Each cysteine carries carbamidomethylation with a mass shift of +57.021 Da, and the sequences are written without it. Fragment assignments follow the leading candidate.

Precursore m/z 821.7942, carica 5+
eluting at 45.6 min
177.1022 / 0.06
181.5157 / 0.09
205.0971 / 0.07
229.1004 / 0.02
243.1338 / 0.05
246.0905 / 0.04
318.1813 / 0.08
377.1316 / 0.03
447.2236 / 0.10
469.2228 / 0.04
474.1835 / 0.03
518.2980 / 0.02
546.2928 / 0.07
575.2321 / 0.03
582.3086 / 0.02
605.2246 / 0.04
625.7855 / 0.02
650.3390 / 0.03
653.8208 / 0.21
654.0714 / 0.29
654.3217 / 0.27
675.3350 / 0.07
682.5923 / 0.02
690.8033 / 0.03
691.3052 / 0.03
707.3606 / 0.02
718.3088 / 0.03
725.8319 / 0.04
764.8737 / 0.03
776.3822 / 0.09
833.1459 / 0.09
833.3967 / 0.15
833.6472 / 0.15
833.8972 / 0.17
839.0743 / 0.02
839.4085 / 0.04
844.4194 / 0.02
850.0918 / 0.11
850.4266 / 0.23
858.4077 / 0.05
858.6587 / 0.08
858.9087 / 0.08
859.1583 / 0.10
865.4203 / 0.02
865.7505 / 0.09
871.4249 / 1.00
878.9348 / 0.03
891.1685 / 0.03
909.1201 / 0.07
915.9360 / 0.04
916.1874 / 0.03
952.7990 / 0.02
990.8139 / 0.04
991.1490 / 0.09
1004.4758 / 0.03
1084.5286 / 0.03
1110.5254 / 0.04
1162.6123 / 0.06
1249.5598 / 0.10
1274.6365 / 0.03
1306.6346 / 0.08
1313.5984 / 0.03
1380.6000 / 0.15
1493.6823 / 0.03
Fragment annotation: 469.2228 y3, 582.3086 y4, 1084.5286 y8, 1313.5984 y10, 725.8319 y11^2+, 839.0743 y22^3+, 1306.6346 y23^2+, 871.4249 y23^3+, 909.1201 y24^3+, 952.7990 y25^3+, 990.8139 y26^3+, 1110.5254 y29^3+, 205.0971 b2, 318.1813 b3, 447.2236 b4, 546.2928 b5, 675.3350 b6, 776.3822 b7, 1004.4758 b9, 1249.5598 b11, 1380.6000 b12, 1493.6823 b13, 1274.6365 y23-CH4SO^2+, 177.1022 a2, 518.2980 a5, 229.1004 internal-PM, 243.1338 internal-LE, 246.0905 internal-MN, 377.1316 internal-MMN, 474.1835 internal-PMMN, 605.2246 internal-PMMNM, 718.3088 internal-PMMNMI, 839.4085 y22^3+ isotope, 991.1490 y26^3+ isotope
Sequences that fit:
#1 GFLEVETPMMNMIPGGAAARPFVTHHNDLNM(ox)QLYMR, 0.90
Elemental formula: C179H278N50O51S5
Monoisotopic mass: 4103.9301 Da
Error: +1.1 ppm
Cleavages seen: 17 of 35
Protein: Lysine--tRNA ligase (CHLRE_03g160500v5, A8J7C8)
Protein's organism: Chlamydomonas reinhardtii
Neutral mass: 4103.935 Da
Stretches of unproven order: G1-F2, P8-M9, G15-H25, N27-D28, L29-Q32, Y34-R36

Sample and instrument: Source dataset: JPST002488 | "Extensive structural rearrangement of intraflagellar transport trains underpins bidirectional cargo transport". Source species: Chlamydomonas reinhardtii. enzyme=trypsin. What were the spectra measured on? Orbitrap Eclipse.